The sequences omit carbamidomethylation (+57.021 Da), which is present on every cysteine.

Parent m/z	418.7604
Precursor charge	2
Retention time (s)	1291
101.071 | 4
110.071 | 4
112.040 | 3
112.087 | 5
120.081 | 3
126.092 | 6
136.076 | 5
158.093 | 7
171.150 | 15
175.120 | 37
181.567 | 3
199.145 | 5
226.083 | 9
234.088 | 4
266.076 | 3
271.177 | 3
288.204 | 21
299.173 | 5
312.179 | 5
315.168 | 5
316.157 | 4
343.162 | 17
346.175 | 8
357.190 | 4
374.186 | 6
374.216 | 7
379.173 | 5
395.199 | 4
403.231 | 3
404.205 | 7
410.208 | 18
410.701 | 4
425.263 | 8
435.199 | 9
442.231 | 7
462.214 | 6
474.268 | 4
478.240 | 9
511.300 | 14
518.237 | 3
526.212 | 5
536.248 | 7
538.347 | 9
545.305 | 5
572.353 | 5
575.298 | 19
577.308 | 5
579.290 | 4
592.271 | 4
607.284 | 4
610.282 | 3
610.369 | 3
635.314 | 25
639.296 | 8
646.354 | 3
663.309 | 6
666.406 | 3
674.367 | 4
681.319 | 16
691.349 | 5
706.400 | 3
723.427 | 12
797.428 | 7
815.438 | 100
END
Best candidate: LGQILHR (confidence 0.99)
Mods: none | Calculated monoisotopic mass: 835.5028 Da | Backbone bonds with an ion: 6 of 6 | Protein: Argininosuccinate lyase (ARG4, P04076) | Measured neutral mass: 835.506 Da | Residues the ladder does not order: none
Peak annotations: 101.071: imm. Q, 110.071: imm. H, 112.087: imm. R-NH3, 158.093: y(1)-NH3, 175.120: y(1), 271.177: a(3), 299.173: b(3), 312.179: y(2), 425.263: y(3), 538.347: y(4), 666.406: y(5), 706.400: y(6)-NH3, 723.427: y(6)

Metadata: The analysed material came from Saccharomyces cerevisiae. Recorded for this sample: material: cells; medium: medium lacking leucine and uracil. Digestion protease: trypsin. Acquisition details: instrument Orbitrap Eclipse, fragmentation HCD.